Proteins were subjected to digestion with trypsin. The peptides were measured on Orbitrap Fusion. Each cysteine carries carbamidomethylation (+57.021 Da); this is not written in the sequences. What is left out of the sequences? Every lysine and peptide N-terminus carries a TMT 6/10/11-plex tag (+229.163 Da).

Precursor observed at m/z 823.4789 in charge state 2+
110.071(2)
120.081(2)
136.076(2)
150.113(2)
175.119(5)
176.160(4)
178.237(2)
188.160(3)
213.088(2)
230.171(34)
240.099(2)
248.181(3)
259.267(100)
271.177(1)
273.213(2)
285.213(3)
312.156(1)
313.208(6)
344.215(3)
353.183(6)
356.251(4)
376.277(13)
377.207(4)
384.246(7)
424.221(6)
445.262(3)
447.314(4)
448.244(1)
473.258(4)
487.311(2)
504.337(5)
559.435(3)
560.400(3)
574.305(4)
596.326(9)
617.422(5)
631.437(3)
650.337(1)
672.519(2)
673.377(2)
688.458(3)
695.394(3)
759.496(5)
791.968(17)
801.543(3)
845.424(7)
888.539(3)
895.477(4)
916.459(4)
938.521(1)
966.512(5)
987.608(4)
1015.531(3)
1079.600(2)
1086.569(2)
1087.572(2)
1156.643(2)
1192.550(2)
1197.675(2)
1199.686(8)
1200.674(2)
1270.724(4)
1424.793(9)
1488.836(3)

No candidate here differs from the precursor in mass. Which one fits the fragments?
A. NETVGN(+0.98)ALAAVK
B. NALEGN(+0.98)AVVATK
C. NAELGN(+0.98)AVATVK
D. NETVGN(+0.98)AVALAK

Option D: NETVGN(+0.98)AVALAK. Matches among the b and y ions: 9 for A, 2 for B, 2 for C and 13 for D.

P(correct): 98%
Fragment matches: 230.171 [cleaved tag] | 376.277 [y1] | 845.424 [b6] | 473.258 [b2] | 447.314 [y2] | 574.305 [b3] | 916.459 [b7] | 344.215 [b1] | 631.437 [y4] | 445.262 [a2] | 801.543 [y6] | 1015.531 [b8] | 560.400 [y3] | 1087.572 [b9 13C] | 1086.569 [b9] | 673.377 [b4]